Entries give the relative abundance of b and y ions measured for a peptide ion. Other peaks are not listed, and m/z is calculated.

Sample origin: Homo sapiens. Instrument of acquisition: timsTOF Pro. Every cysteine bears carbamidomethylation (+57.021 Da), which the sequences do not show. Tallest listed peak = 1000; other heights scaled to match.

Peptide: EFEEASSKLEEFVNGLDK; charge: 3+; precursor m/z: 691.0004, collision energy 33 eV
262.140   332 <y2>
277.118   323 <b2>
375.224   277 <y3>
396.716   512 <y7(2+)>
406.161   290 <b3>
432.245   253 <y4>
535.203   249 <b4>
546.288   848 <y5>
606.241   88 <b5>
640.288   387 <b11(2+)>
645.357   447 <y6>
646.348   751 <y11(2+)>
689.864   401 <y12(2+)>
713.822   304 <b12(2+)>
733.380   475 <y13(2+)>
768.899   664 <y14(2+)>
792.425   815 <y7>
820.378   415 <b14(2+)>
833.420   1000 <y15(2+)>
897.941   981 <y16(2+)>
905.431   152 <b16(2+)>
921.468   263 <y8>
971.476   203 <y17(2+)>
1021.484   235 <b9>
1050.510   253 <y9>
1150.526   323 <b10>
1163.594   489 <y10>

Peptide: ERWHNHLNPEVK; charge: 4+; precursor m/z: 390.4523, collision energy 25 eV
246.181   1000 <y2>
286.151   531 <b2>
305.148   107 <b4(2+)>
362.170   622 <b5(2+)>
430.699   587 <b6(2+)>
472.277   604 <y4>
487.241   333 <b7(2+)>
544.263   508 <b8(2+)>
609.289   367 <b4>
657.310   288 <b10(2+)>
723.332   322 <b5>
860.391   282 <b6>

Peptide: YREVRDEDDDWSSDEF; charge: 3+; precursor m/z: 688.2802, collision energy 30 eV
295.129   397 <y2>
410.209   111 <b6(2+)>
497.188   312 <y4>
532.244   412 <b8(2+)>
548.283   407 <b4>
589.757   673 <b9(2+)>
647.271   1000 <b10(2+)>
740.310   789 <b11(2+)>
783.826   492 <b12(2+)>
819.411   111 <b6>
827.342   502 <b13(2+)>
884.856   884 <b14(2+)>
885.326   327 <y7>
949.377   518 <b15(2+)>
950.385   658 <y15(2+)>

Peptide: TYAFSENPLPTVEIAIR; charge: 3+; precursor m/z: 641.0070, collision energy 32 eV
265.118   227 <b2>
288.203   466 <y2>
336.155   534 <b3>
449.771   392 <y8(2+)>
472.324   864 <y4>
483.224   557 <b4>
570.256   222 <b5>
601.367   557 <y5>
699.298   341 <b6>
700.435   648 <y6>
801.483   324 <y7>
813.341   574 <b7>
898.536   1000 <y8>
910.394   301 <b8>
1108.672   216 <y10>

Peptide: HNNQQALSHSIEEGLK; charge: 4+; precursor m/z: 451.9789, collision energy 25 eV
247.609   471 <b4(2+)>
252.109   747 <b2>
317.218   483 <y3>
366.152   379 <b3>
446.261   345 <y4>
447.215   494 <b8(2+)>
456.743   1000 <y8(2+)>
494.211   356 <b4>
500.259   546 <y9(2+)>
556.801   500 <y10(2+)>
575.304   362 <y5>
592.320   644 <y11(2+)>
622.269   402 <b5>
656.349   437 <y12(2+)>
688.388   374 <y6>
775.420   506 <y7>
806.390   264 <b7>
999.511   437 <y9>

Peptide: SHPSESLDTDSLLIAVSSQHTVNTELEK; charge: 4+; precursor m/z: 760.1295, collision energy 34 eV
276.155   645 <y2>
389.239   557 <y3>
427.188   476 <b8(2+)>
535.225   573 <b10(2+)>
578.741   476 <b11(2+)>
635.283   564 <b12(2+)>
686.839   548 <y12(2+)>
691.825   1000 <b13(2+)>
736.373   702 <y13(2+)>
738.342   573 <b7>
748.367   653 <b14(2+)>
771.892   952 <y14(2+)>
783.886   637 <b15(2+)>
828.434   557 <y15(2+)>
832.441   589 <y7>
853.369   436 <b8>
884.976   524 <y16(2+)>
933.489   726 <y8>
1070.548   541 <y9>
1198.606   202 <y10>
1269.559   653 <b12>

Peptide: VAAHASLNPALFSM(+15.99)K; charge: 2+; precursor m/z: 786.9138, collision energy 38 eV
294.148   1000 <y2>
379.209   277 <b4>
381.180   453 <y3>
450.246   380 <b5>
528.249   423 <y4>
537.278   409 <b6>
650.362   496 <b7>
764.405   416 <b8>
809.423   628 <y7>
861.458   307 <b9>
923.466   453 <y8>
1036.550   307 <y9>
1123.582   175 <y10>
1194.619   153 <y11>

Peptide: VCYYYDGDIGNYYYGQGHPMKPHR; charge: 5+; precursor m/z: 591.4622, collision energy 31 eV
260.106   352 <b2>
383.213   678 <y6(2+)>
409.231   431 <y3>
423.170   1000 <b3>
480.253   332 <y8(2+)>
537.326   376 <y4>
544.283   277 <y9(2+)>
572.793   446 <y10(2+)>
586.233   891 <b4>
654.325   500 <y11(2+)>
668.366   332 <y5>
735.857   337 <y12(2+)>
765.419   847 <y6>
817.388   361 <y13(2+)>
864.323   94 <b6>
902.478   114 <y7>
921.345   297 <b7>
959.499   302 <y8>
1036.372   153 <b8>
1144.579   312 <y10>
1320.520   346 <b11>

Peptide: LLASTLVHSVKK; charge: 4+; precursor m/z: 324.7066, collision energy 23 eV
275.208   708 <y2>
461.308   577 <y4>
499.803   488 <y9(2+)>
598.367   1000 <y5>
697.436   455 <y6>

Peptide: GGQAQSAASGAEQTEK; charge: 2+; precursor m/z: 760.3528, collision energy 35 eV
243.109   657 <b3>
314.146   1000 <b4>
377.203   1000 <y3>
442.204   676 <b5>
529.237   741 <b6>
634.304   537 <y5>
671.311   833 <b8>
705.341   407 <y6>
758.343   889 <b9>
762.363   731 <y7>
849.395   352 <y8>
920.432   509 <y9>
991.469   278 <y10>
1078.501   213 <y11>
1277.597   380 <y13>